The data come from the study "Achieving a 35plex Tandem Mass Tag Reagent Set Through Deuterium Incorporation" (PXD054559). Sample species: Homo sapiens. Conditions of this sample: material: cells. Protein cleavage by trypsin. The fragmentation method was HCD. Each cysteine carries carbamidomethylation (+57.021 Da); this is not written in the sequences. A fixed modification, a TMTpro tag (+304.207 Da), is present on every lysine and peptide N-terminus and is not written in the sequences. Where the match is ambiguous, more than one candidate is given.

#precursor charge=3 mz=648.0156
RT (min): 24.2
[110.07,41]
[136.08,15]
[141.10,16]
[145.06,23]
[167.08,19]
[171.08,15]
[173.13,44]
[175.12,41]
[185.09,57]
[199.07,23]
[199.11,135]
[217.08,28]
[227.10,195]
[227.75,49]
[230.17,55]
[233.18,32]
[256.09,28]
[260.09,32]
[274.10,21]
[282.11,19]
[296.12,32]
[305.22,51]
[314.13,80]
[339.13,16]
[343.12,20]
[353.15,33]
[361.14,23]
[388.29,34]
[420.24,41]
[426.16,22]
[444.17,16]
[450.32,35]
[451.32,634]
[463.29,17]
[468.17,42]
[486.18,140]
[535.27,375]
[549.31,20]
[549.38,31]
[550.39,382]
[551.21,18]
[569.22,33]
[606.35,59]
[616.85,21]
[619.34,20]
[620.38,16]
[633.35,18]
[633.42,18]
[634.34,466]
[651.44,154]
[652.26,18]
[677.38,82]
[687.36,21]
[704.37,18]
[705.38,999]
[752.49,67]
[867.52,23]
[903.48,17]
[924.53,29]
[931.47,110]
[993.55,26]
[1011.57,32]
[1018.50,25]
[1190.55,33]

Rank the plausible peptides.
DDVAPESGDTTVK - 99%

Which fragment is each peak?
705.38 b4+ | 451.32 y1+ | 634.34 b3+ | 550.39 y2+ | 535.27 b2+ | 227.10 internal-PE | 651.44 y3+ | 486.18 internal-PESGD | 199.11 internal-PE-CO | 931.47 b6+ | 677.38 a4+ | 314.13 internal-PES | 752.49 y4+ | 606.35 a3+ | 305.22 intact tag | 420.24 b1+ | 1190.55 b9+ | 1011.57 y7+ | 296.12 internal-PES-H2O | 260.09 internal-SGD | 924.53 y6+ | 256.09 internal-ESG-H2O | 217.08 internal-ES | 993.55 y7-H2O+ | 1018.50 b7+ | 361.14 internal-SGDT | 145.06 internal-SG | 867.52 y5+ | 199.07 internal-ES-H2O | 274.10 internal-ESG | 687.36 b4-H2O+ | 619.34 y9++ | 633.42 y3-H2O+ | 903.48 a6+

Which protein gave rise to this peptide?
Ribosomal L1 domain-containing protein 1 (RSL1D1, O76021), residues 319 to 331.

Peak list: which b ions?
b1, b2, b3, b4, b6, b7 and b9.